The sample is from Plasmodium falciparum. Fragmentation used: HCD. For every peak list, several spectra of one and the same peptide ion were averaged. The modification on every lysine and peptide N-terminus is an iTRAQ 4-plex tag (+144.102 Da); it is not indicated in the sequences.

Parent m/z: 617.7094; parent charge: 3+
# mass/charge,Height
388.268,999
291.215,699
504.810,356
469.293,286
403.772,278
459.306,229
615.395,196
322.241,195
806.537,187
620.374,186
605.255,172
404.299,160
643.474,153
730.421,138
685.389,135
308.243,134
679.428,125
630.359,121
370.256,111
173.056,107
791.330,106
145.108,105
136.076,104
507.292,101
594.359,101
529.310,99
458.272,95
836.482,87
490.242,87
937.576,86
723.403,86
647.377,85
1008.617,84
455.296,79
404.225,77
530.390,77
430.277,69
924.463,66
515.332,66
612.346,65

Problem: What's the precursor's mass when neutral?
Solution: Computed: 1850.106 Da. Method: (m/z − 1.00728) × 3.

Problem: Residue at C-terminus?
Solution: Lysine, symbol K.

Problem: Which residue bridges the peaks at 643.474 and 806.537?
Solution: They sit 163.063 apart, and that matches tyrosine (Y) (residue mass 163.063).

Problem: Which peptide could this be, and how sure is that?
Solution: KLLYMAIDGVAPK
Posterior probability: 99%

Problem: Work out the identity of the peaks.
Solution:
* 136.076 = imm(Y)
* 145.108 = intact tag
* 173.056 = DG internal
* 291.215 = y1
* 322.241 = b3++
* 370.256 = y2-H2O
* 388.268 = y2
* 403.772 = b4++
* 459.306 = y3
* 469.293 = b5++
* 504.810 = b6++
* 530.390 = b2
* 615.395 = y5
* 643.474 = b3
* 647.377 = b9++
* 730.421 = y6
* 806.537 = b4
* 937.576 = b5
* 1008.617 = b6

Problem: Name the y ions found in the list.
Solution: y1, y2, y3, y5 and y6.

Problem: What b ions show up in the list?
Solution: b2, b3, b4, b5, b6 and b9.